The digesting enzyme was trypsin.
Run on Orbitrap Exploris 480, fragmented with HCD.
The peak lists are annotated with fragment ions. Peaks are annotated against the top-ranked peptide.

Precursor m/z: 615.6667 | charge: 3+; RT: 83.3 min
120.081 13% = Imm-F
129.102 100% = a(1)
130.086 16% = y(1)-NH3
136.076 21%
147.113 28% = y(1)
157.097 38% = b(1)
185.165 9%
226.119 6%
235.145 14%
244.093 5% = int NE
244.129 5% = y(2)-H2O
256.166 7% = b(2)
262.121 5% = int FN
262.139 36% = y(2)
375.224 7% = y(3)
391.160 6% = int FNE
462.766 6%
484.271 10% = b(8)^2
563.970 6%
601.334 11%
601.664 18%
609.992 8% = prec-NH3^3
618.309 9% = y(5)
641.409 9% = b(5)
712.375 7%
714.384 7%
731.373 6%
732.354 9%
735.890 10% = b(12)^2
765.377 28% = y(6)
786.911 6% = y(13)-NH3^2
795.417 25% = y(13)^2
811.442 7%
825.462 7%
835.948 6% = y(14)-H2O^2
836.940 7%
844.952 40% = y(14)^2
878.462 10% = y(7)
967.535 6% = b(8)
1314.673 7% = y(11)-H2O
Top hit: [Carbamyl]-IVTRKPNDIFNEIDK (prob. 90%)
PTMs: carbamylation on the N-terminus
Precursor mass error: -0.5 ppm
Bonds covered: 9 of 14
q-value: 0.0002
Precursor neutral mass: 1843.978 Da
Residues whose order the peaks leave open: T3-K5, P6-D8, N11-E12